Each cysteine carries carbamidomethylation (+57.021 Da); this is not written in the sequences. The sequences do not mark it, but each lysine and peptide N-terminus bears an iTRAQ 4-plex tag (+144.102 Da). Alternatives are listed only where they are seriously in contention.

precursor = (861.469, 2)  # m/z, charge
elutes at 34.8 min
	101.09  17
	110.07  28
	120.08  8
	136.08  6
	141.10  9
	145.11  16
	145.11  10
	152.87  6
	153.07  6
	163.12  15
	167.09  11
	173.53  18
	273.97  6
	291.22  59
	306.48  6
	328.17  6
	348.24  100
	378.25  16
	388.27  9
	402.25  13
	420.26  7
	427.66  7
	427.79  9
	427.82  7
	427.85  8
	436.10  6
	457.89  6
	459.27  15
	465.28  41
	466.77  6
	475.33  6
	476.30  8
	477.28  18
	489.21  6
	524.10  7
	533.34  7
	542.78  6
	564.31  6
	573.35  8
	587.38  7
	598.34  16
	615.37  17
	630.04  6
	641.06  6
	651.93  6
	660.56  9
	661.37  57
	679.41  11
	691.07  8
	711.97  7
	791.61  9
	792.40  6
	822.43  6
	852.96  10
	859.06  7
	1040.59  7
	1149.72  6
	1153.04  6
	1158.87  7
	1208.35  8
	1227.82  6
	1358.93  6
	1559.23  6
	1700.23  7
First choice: ISNRPAFMPSEGK, 50%; LSNRPAFMPSEGK, 50%
These differ only by I and L, which have the same mass.
Observed mass: 1720.923 Da
Peak identities, taking the likeliest candidate: imm(F) = 120.08, whole tag = 145.11, y1 = 291.22, y2 = 348.24, b3 = 459.27, y3 = 477.28, y4 = 564.31, a4 = 587.38, b4-NH3 = 598.34, b4 = 615.37, y5 = 661.37, y6 = 792.40, prec-NH3++ = 852.96

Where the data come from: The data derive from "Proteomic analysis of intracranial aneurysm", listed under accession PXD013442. In terms of species, the sample is from Homo sapiens. The protease here was trypsin. Data were collected with HCD fragmentation on LTQ Orbitrap.